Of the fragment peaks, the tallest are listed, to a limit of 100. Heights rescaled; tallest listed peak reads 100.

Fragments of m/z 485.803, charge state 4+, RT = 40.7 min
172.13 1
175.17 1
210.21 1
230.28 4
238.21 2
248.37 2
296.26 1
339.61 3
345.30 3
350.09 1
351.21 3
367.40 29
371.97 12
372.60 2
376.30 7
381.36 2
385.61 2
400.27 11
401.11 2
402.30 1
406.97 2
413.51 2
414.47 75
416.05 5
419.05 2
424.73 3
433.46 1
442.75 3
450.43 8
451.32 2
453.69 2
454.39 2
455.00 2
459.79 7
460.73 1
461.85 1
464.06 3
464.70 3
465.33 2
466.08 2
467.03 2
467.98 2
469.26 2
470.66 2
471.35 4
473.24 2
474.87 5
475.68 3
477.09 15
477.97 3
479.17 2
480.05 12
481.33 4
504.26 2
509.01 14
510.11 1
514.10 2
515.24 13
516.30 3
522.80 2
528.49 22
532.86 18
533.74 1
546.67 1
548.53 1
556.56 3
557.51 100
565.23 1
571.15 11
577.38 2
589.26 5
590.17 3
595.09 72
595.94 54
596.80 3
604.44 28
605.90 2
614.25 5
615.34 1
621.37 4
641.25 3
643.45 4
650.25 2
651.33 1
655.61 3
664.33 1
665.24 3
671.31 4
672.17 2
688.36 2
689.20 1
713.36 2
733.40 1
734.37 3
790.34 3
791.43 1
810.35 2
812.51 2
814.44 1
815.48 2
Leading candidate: [TMT6plex]-DAVVGRPPADK[TMT6plex]K[TMT6plex], probability 99%
PTMs: a TMT 6/10/11-plex tag on the N-terminus, a TMT 6/10/11-plex tag on K11 and a TMT 6/10/11-plex tag on K12
Molecular formula: C78[13C]12H153N20[15N]3O23
Matched intensity: 45%
Bonds covered: 7 of 11
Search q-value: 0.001
Protein: Atlastin-3 (Atl3, Q91YH5)
Protein positions: 528-539
Observed mass: 1939.183 Da
Order taken from the database: A2-V3, P7-D10
Peak assignments:
367.40 y2++
371.97 y6+++
376.30 y1+
414.47 b6++
509.01 y5++ or y10+++
515.24 b3+
516.30 b3+ iso1
532.86 y11+++
557.51 y6++
604.44 b10++
614.25 b4+
615.34 b4+ iso1
671.31 b5+
672.17 b5+ iso1

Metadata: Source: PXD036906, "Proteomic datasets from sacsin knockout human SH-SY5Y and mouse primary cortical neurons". Sample species: Mus musculus. The protease here was trypsin. For these spectra the fragmentation method was CID. Fragments were measured at unit resolution, so match them within 0.5 m/z.